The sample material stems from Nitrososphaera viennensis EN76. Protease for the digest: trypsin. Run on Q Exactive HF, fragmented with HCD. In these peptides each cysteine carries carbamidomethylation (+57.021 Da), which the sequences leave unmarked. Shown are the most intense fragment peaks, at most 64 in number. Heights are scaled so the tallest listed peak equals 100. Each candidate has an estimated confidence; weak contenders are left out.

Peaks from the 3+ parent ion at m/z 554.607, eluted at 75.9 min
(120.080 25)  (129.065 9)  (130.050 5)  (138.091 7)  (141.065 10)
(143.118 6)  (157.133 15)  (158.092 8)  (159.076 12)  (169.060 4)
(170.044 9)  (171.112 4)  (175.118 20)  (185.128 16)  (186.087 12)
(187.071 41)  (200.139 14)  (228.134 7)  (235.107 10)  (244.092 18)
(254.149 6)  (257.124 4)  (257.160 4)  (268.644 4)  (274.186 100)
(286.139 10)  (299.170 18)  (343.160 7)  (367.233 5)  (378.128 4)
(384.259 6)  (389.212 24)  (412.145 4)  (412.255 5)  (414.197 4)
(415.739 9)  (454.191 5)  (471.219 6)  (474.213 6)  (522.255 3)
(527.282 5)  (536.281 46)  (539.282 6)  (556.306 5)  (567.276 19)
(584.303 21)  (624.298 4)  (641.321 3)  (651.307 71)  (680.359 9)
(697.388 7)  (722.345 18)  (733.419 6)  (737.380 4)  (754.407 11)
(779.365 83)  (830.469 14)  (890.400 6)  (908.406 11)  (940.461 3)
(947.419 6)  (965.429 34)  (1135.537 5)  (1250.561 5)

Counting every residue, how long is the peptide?
Residues: 16.

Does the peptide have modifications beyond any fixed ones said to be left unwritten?
No, there is none to report.

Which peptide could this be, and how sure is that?
1) IANIDGLGEGADFDVR (prob. 99%)

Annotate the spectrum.
imm F 120.080
internal GA 129.065
internal GL-CO 143.118
a2 157.133
y1-NH3 158.092
internal GE-CO 159.076
internal GE-H2O 169.060
internal GL 171.112
y1 175.118
b2 185.128
internal AN 186.087
internal GE 187.071
internal NI-CO 200.139
internal NI 228.134
internal GEG 244.092
y2-NH3 257.160
y4++ 268.644
y2 274.186
internal IDG 286.139
b3 299.170
internal NID 343.160
internal DFD 378.128
a4 384.259
y3 389.212
b4 412.255
internal ANID 414.197
y9-H2O++ 474.213
b5 527.282
y4 536.281
a6 556.306
b6-NH3 567.276
b6 584.303
y5 651.307
b7-NH3 680.359
b7 697.388
y6 722.345
b8-NH3 737.380
b8 754.407
y7 779.365
y8-H2O 890.400
y8 908.406
b10 940.461
y9-H2O 947.419
y9 965.429
y11 1135.537
y12 1250.561

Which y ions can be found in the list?
y1, y2, y3, y4, y5, y6, y7, y8, y9, y11 and y12.

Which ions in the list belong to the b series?
b2, b3, b4, b5, b6, b7, b8 and b10.

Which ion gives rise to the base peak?
The ion y2 gives the peak at m/z 274.186; it corresponds to the last 2 residues (VR), charge 1+.

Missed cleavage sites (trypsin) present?
No missed sites.